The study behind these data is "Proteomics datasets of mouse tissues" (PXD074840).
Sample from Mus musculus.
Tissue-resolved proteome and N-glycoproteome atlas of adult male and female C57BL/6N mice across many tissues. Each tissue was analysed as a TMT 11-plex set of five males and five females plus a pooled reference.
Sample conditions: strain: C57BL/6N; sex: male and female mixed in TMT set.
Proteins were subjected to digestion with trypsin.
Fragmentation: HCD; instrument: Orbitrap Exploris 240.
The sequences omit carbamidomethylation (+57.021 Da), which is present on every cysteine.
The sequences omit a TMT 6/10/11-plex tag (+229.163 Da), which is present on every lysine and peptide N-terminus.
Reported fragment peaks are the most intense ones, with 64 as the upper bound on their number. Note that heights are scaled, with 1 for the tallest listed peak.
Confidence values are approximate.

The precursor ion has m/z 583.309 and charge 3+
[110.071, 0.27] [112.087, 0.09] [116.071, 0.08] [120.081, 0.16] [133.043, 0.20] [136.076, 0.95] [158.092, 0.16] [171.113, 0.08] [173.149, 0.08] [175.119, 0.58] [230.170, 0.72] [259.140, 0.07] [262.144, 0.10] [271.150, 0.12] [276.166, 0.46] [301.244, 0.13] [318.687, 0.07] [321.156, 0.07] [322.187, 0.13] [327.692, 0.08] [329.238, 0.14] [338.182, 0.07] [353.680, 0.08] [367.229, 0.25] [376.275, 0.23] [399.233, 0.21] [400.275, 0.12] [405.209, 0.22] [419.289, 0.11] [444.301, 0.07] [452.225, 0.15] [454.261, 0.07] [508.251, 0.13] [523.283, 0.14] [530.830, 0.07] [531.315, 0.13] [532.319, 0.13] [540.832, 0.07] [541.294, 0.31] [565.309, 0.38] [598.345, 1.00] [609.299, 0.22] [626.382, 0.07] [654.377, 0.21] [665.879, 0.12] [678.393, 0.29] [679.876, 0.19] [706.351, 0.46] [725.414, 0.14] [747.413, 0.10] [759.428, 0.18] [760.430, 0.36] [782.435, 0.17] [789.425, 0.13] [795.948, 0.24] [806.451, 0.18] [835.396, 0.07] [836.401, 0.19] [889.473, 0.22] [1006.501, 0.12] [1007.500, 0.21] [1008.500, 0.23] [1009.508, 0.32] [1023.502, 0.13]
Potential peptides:
#1 HSSLAGCQIINYR: high
Modified residues: only the fixed ones
Molecular formula: C72[13C]4H123N22[15N]O22S
Explained intensity: 46%
Bond coverage: 12 of 12
Neutral mass: 1746.905 Da
Ions assigned: y1 (175.119) | y2 (338.182) | y3 (452.225) | y4 (565.309) | y5 (678.393) | y6 (806.451) | y8 (1023.502) | b1 (367.229) | b2 (454.261) | b3 (541.294) | b3²⁺ (271.150) | b4 (654.377) | b4²⁺ (327.692) | b5 (725.414) | b6 (782.435) | y1-NH3 (158.092) | y2-NH3 (321.156) | y6-NH3 (789.425) | b3-H2O (523.283) | b3-H2O²⁺ (262.144) | b4-H2O²⁺ (318.687) | a4 (626.382) | imm. H (110.071) | imm. R-NH3 (112.087) | imm. C(cam) (133.043) | imm. Y (136.076) | whole tag (230.170)